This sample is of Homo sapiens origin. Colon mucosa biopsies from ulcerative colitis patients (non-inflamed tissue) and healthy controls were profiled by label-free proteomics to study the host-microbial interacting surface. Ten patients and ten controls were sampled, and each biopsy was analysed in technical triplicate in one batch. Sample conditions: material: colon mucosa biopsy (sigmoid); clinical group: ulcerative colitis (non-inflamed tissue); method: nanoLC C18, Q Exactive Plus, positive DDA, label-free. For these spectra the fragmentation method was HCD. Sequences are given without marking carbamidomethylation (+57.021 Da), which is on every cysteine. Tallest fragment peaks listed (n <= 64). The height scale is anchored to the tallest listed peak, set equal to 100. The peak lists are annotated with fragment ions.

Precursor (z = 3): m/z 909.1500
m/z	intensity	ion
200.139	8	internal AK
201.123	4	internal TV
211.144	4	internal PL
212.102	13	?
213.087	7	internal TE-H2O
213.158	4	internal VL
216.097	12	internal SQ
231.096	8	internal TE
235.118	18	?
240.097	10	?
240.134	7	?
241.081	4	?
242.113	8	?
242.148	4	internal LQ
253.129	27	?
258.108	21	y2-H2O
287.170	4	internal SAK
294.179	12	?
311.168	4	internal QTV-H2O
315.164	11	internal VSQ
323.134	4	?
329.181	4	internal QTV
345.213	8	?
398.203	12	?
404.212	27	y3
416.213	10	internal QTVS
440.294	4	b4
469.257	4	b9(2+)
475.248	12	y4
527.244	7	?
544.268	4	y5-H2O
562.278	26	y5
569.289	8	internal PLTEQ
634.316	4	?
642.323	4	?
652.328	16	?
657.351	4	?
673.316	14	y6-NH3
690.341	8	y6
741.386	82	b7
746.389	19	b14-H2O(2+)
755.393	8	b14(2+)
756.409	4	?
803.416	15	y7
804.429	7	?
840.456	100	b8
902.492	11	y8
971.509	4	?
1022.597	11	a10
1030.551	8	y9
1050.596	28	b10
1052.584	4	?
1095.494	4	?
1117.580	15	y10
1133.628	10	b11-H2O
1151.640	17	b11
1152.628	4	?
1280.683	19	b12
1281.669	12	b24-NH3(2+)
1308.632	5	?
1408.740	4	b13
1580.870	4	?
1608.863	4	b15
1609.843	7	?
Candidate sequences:
1) VALRGEDVPLTEQTVSQVLQSAKEQ, probability 99%
Mods: none; Molecular formula: C116H197N33O42; Precursor error: -0.4 ppm; Explained intensity: 74%; Bond coverage: 17 of 24; Protein match: Coatomer subunit zeta-1 (COPZ1, P61923); Taxon: Homo sapiens